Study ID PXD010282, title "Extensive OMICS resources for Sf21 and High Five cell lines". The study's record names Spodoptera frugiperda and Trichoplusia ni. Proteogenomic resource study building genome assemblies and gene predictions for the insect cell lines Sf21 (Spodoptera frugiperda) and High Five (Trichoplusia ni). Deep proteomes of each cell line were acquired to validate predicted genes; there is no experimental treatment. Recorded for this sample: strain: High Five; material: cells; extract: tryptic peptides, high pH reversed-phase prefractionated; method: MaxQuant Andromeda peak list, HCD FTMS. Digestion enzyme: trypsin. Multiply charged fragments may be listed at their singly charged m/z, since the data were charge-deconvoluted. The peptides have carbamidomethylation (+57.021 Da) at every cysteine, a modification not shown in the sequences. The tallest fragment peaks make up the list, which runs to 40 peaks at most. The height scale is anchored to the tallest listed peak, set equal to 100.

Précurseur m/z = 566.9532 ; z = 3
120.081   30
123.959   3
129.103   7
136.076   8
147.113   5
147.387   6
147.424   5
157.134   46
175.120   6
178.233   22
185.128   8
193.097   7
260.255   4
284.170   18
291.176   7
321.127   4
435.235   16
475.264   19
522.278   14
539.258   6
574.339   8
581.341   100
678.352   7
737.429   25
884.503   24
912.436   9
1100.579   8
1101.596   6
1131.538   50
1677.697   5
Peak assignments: y5 (581.341) | a2 (157.134) | immonium F (120.081) | y7 (737.429) | y8 (884.503) | y2 (284.170) | int PSIH (435.235) | b2 (185.128) | y10 (1100.579) | y5(2+) (291.176) | y1-18 (129.103) | y1 (147.113)
Top hit: ALNGDQSEFGVPSIHK
How sure: 0.90
Other candidates: none
Chemical formula: C74H115N21O25 | Matched intensity: 61% | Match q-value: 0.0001 | Protein match: protein-synthesizing GTPase (LOC113499162, A0A7E5W3U6) | Position in protein: 221-236 | Precursor neutral mass: 1697.838 Da